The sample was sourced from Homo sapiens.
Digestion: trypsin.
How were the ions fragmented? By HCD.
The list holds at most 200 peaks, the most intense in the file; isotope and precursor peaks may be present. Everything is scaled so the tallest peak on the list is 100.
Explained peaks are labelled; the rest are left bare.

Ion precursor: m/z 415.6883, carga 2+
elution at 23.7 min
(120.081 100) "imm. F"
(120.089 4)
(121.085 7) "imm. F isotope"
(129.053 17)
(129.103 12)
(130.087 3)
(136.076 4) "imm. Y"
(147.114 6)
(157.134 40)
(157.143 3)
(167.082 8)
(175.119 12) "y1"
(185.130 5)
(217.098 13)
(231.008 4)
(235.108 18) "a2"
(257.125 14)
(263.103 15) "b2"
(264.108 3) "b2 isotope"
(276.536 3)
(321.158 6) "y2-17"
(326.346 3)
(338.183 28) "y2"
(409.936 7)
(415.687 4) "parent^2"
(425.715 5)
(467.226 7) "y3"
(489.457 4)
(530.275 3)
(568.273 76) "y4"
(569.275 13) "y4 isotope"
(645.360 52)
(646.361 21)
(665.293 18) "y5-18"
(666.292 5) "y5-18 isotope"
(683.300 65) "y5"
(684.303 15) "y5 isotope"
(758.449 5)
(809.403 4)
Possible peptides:
1) FDTEYR: 0.99
Mods: none
Error: +1.7 ppm
Protein match: Beta-1,3-galactosyltransferase 6 (B3GALT6, Q96L58)
Organism: Homo sapiens
Neutral mass: 829.362 Da
Residues the ladder does not order: none